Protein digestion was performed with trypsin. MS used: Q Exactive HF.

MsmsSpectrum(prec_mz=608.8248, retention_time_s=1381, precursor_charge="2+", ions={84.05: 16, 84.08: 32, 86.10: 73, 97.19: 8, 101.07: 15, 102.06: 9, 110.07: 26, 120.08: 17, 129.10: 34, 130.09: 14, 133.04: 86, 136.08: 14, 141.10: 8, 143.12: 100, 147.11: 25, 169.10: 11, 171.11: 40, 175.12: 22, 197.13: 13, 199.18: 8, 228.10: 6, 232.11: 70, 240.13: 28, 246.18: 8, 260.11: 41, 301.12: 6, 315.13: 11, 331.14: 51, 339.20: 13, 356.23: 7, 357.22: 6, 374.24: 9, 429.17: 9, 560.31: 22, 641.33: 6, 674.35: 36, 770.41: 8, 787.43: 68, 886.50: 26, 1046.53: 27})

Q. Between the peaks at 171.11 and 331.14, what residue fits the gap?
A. That is a gap of 160.03, so it matches cysteine (C) with carbamidomethylation (residue mass 160.03).

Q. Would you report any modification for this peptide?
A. Yes. Present: carbamidomethylation on C3.

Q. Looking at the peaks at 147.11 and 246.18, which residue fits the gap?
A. With a residue mass of 99.07, valine (V) matches the gap of 99.07.

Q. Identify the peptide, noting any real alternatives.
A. AVC[Carbamidomethyl]VLNGEQVK (very high)

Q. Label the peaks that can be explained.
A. a2 = 143.12, Imm-C(cam) = 133.04, Imm-L/I = 86.10, int. VC[Carbamidomethyl]-CO = 232.11, y7 = 787.43, b3 = 331.14, int. VC[Carbamidomethyl] = 260.11, b2 = 171.11, y6 = 674.35, y1-H2O = 129.10, Imm-K-NH3 = 84.08, y9 = 1046.53, y8 = 886.50, y1 = 147.11, y5 = 560.31, Imm-E-H2O = 84.05, Imm-Q = 101.07, y1-NH3 = 130.09, int. GEQ = 315.13, int. NGEQ = 429.17, Imm-E = 102.06, y3 = 374.24, y7-NH3 = 770.41, y2 = 246.18, y3-H2O = 356.23, y3-NH3 = 357.22, int. NGE = 301.12

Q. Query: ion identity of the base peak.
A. m/z 143.12 represents a2, namely the first 2 residues (AV), charge 1+, minus CO.

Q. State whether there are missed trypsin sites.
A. No missed sites.